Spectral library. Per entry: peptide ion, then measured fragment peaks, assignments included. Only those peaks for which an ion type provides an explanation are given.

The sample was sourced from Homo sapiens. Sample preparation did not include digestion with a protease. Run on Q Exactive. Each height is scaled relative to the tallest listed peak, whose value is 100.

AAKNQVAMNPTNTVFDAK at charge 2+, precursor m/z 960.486
(992.504 m/z, 100) [y9]
(1308.632 m/z, 99) [y12]
(1407.693 m/z, 48) [y13]
(1237.587 m/z, 47) [y11]
(1106.546 m/z, 37) [y10]
(612.346 m/z, 29) [b6]
(928.460 m/z, 21) [b9]
(951.969 m/z, 19) [precursor-NH3 2+]
(1649.806 m/z, 18) [y15]
(218.150 m/z, 18) [y2]
(480.245 m/z, 17) [y4]
(513.279 m/z, 17) [b5]
(814.422 m/z, 16) [b8]
(385.219 m/z, 11) [b4]
(1535.763 m/z, 9) [y14]
(333.177 m/z, 9) [y3]
(683.381 m/z, 9) [b7]
(595.323 m/z, 8) [b6-NH3]
(680.362 m/z, 7) [y6]
(911.438 m/z, 7) [b9-NH3]
Match confidence: 0.99

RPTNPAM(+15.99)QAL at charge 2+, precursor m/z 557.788
(784.376 m/z, 100) [b7]
(637.342 m/z, 85) [b6]
(983.469 m/z, 58) [b9]
(912.429 m/z, 50) [b8]
(469.252 m/z, 34) [b4]
(848.433 m/z, 25) [b8-CH4SO]
(919.472 m/z, 20) [b9-CH4SO]
(720.376 m/z, 12) [b7-CH4SO]
(566.304 m/z, 10) [b5]
(276.102 m/z, 10) [internal M(+15.99)Q]
(254.161 m/z, 10) [b2]
(609.345 m/z, 10) [a6]
(132.102 m/z, 8) [y1]
(313.187 m/z, 7) [y3-H2O]
(203.139 m/z, 7) [y2]
(884.436 m/z, 6) [a8]
Match confidence: 0.99

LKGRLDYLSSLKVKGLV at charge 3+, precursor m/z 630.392
(1889.156 m/z, 100) [precursor]
(1772.078 m/z, 15) [b16]
(959.565 m/z, 13) [b8]
(931.573 m/z, 13) [a8]
(1744.088 m/z, 11) [a16]
(846.488 m/z, 9) [b7]
(930.591 m/z, 8) [y9]
(1647.972 m/z, 6) [y15]
(1658.984 m/z, 5) [b15]
(843.567 m/z, 5) [y8]
(643.446 m/z, 5) [y6]
(1473.870 m/z, 4) [b13]
(1046.612 m/z, 4) [b9]
(1133.633 m/z, 3) [b10]
(683.417 m/z, 3) [b6]
(1776.077 m/z, 3) [y16]
(624.379 m/z, 3) [precursor-H2O 3+]
(1115.635 m/z, 3) [b10-H2O]
(416.286 m/z, 2) [y4]
(756.530 m/z, 2) [y7]
(465.804 m/z, 2) [y9 2+]
(515.356 m/z, 1) [y5]
(801.481 m/z, 1) [b14 2+]
(815.986 m/z, 1) [y15-NH3 2+]
(136.075 m/z, 1) [imm Y]
Match confidence: 0.99

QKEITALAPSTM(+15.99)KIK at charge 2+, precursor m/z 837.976
(820.462 m/z, 100) [y7]
(1176.666 m/z, 72) [y11]
(891.496 m/z, 52) [y8]
(1004.579 m/z, 36) [y9]
(1075.617 m/z, 34) [y10]
(1112.668 m/z, 28) [y11-CH4SO]
(386.203 m/z, 24) [b3]
(1418.790 m/z, 21) [y13]
(239.150 m/z, 21) [b2-H2O]
(756.466 m/z, 20) [a7]
(240.134 m/z, 20) [b2-NH3]
(1289.761 m/z, 17) [y12]
(827.496 m/z, 17) [a8]
(940.583 m/z, 14) [y9-CH4SO]
(129.101 m/z, 14) [y1-H2O]
(482.259 m/z, 13) [b4-NH3]
(1354.786 m/z, 11) [y13-CH4SO]
(369.175 m/z, 11) [b3-NH3]
(766.445 m/z, 9) [b7-H2O]
(481.277 m/z, 8) [b4-H2O]
(784.459 m/z, 8) [b7]
(561.272 m/z, 8) [internal PSTM(+15.99)K]
(855.487 m/z, 7) [b8]
(499.286 m/z, 7) [b4]
(582.326 m/z, 6) [b5-H2O]
Match confidence: 0.99

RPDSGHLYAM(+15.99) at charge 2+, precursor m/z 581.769
(763.384 m/z, 100) [b7]
(650.301 m/z, 91) [b6]
(926.449 m/z, 66) [b8]
(898.457 m/z, 40) [a8]
(735.386 m/z, 27) [a7]
(237.090 m/z, 24) [y2]
(166.053 m/z, 18) [y1]
(499.241 m/z, 13) [b9 2+]
(254.160 m/z, 10) [b2]
(136.076 m/z, 7) [imm Y]
(400.156 m/z, 7) [y3]
(369.189 m/z, 6) [b3]
(513.243 m/z, 6) [b5]
(997.484 m/z, 6) [b9]
Match confidence: 0.99